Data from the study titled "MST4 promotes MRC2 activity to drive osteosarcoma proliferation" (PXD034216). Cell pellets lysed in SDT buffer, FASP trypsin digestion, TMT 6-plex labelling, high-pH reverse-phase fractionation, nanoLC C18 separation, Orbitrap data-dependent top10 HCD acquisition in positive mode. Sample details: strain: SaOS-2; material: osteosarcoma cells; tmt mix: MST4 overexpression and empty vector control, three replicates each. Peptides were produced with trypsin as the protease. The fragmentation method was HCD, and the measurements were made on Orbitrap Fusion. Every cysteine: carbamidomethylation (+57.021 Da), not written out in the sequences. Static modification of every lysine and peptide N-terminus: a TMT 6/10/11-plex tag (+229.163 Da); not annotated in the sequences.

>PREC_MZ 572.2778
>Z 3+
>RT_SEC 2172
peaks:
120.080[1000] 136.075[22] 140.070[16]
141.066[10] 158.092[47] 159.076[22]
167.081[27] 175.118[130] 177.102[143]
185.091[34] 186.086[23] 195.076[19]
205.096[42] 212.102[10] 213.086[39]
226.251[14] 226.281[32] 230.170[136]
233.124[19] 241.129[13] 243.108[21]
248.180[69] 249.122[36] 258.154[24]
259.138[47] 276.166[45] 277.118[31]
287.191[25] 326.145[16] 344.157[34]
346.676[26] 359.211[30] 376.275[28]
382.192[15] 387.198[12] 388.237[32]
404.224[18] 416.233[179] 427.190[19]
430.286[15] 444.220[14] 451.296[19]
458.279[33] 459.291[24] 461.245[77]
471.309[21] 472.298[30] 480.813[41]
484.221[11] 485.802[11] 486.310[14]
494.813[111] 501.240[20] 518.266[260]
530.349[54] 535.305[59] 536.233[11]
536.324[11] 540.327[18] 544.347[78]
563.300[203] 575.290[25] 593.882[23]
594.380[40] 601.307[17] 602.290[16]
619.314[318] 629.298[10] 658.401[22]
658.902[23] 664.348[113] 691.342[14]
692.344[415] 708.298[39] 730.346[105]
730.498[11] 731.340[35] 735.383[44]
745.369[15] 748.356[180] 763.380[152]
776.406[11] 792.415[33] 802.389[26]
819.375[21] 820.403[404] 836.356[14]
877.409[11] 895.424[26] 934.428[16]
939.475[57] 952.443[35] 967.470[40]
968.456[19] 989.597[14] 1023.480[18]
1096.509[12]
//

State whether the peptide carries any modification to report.
No modification to report.

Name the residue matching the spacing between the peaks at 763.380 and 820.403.
The two peaks differ by 57.023; this matches glycine (G), residue mass 57.021.

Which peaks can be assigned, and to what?
120.080 imm. F | 692.344 b4 | 820.403 b6 | 619.314 y6 | 518.266 y5 | 563.300 b3 | 748.356 y7 | 416.233 b2 | 763.380 b5 | 177.102 int(GF-CO) | 230.170 tag ion | 175.118 y1 | 664.348 a4 | 730.346 y7-H2O | 461.245 y4 | 535.305 a3 | 939.475 a7 | 259.138 y2-NH3 | 158.092 y1-NH3 | 276.166 y2 | 735.383 a5 | 205.096 int(GF) | 967.470 b7 | 249.122 int(EF-CO) | 952.443 y9 | 344.157 int(TGGQ) | 388.237 a2 | 277.118 int(EF) | 802.389 b6-H2O | 895.424 y8 | 287.191 b1 | 258.154 y2-H2O | 186.086 int(GQ) | 159.076 int(TG) | 243.108 int(GGQ) | 501.240 y5-NH3 | 404.224 y3 | 1023.480 y10 | 601.307 y6-H2O | 602.290 y6-NH3 | 934.428 y9-H2O | 745.369 b5-H2O | 444.220 y4-NH3 | 387.198 y3-NH3 | 1096.509 b8 | 877.409 y8-H2O | 141.066 int(TG-H2O)

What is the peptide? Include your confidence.
GEFEAGFETGGQTR
Confidence in the match: very high, 99%
Alternative assignments: none close

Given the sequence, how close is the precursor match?
The calculated m/z comes out at 572.2793, for an error of -2.6 ppm.

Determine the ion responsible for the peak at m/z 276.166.
The signal at m/z 276.166 is annotated y2: the last 2 residues (TR), charge 1+.

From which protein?
HBS1-like protein (HBS1L, Q9Y450), residues 374 to 387.

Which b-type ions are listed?
b1, b2, b3, b4, b5, b6, b7 and b8.